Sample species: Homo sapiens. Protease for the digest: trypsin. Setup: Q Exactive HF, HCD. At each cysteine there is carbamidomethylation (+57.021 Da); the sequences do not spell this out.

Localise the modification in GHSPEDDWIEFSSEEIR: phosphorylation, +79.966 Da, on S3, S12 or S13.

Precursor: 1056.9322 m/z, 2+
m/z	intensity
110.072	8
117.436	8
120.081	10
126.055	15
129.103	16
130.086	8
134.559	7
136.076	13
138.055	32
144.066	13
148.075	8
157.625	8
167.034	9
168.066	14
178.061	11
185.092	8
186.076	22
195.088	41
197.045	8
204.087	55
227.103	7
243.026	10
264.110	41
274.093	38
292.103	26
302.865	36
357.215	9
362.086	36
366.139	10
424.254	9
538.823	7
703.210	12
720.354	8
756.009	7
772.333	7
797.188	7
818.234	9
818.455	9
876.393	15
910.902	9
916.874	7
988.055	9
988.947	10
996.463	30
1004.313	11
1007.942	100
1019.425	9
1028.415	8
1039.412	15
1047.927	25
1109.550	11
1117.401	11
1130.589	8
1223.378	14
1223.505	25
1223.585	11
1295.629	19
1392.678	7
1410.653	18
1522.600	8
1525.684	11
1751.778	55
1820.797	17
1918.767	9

There is a fit between b3 at 362.086, y8 at 996.463 and y14 at 1751.778 and S3, and none between b3 at 362.086, y8 at 996.463 and y14 at 1751.778 and S12. Fits S3, not S13: b3 at 362.086, y8 at 996.463 and y14 at 1751.778. S3 bears the modification, and the peptide is GHS[+79.9663]PEDDWIEFSSEEIR.

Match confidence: 99%
What each peak is: 110.072: imm(H), 120.081: imm(F), 195.088: b2, 227.103: internal PE, 264.110: b3-H3PO4, 362.086: b3, 703.210: b6, 720.354: y6, 818.234: b7, 876.393: y14++, 910.902: y15-H3PO4++, 996.463: y8, 1004.313: b8, 1007.942: prec-H3PO4++, 1019.425: b9-H3PO4, 1028.415: y16++, 1047.927: prec-H2O++, 1109.550: y9, 1117.401: b9, 1295.629: y10, 1410.653: y11, 1525.684: y12, 1751.778: y14, 1820.797: y15-H3PO4, 1918.767: y15